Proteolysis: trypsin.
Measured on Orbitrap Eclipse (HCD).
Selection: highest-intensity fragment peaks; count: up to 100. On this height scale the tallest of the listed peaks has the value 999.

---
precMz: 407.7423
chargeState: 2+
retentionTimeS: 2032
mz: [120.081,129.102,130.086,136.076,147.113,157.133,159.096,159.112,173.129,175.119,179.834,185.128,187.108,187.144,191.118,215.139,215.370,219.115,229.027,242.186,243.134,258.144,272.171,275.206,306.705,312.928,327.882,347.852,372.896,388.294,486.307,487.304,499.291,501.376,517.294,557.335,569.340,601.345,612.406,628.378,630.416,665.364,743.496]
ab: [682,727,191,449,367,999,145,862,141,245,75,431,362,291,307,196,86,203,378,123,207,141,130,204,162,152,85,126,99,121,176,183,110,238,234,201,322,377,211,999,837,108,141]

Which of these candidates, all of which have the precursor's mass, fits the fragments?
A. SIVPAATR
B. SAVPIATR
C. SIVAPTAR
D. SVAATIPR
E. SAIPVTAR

D fits best. The matched b and y ions number 1 for A, 3 for B, 2 for C, 7 for D and 3 for E.

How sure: high, 98%
Matched peaks: a2 at 159.112; y1 at 175.119; b2 at 187.108; b3 at 258.144; y2 at 272.171; y4 at 486.307; y5 at 557.335; y6 at 628.378